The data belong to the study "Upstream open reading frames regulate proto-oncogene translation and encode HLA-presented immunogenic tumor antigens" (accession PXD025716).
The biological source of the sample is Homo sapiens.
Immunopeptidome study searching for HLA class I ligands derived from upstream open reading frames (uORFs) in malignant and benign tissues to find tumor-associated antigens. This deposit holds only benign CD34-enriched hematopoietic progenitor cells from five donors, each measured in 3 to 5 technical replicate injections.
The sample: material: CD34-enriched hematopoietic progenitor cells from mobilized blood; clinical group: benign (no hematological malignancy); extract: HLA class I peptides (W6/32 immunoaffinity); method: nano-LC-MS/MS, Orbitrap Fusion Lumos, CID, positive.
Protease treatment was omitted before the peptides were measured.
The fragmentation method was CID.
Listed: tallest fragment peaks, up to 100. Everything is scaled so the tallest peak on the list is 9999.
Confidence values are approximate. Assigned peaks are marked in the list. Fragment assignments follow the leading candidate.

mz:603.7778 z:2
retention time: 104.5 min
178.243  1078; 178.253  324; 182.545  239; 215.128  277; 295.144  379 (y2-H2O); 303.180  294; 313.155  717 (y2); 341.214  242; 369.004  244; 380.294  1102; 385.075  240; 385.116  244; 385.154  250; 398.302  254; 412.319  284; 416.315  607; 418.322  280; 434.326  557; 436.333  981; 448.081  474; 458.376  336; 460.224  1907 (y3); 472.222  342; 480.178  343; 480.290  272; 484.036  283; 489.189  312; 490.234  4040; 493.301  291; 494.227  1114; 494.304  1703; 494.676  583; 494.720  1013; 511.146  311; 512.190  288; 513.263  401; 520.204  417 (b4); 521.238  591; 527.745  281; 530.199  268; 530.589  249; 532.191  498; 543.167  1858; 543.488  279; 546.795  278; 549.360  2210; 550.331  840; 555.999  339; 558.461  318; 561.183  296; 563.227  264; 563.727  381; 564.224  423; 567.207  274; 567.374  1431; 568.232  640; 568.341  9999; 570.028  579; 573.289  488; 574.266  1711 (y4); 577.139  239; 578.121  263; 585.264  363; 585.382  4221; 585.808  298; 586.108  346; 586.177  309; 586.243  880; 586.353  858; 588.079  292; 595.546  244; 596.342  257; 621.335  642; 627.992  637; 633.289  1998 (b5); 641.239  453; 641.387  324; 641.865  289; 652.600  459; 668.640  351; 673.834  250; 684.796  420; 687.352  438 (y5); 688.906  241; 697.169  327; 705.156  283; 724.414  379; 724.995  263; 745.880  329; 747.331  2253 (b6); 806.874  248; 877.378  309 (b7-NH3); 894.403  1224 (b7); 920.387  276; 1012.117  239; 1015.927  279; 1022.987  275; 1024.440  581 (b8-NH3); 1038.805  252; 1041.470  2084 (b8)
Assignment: NFEELNFFF
ID confidence: 0.99
PTMs: none | Calculated monoisotopic mass: 1205.5393 Da | Precursor error: +1.4 ppm | Matched intensity: 19% | Bond coverage: 5 of 8 | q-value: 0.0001 | Organism: Homo sapiens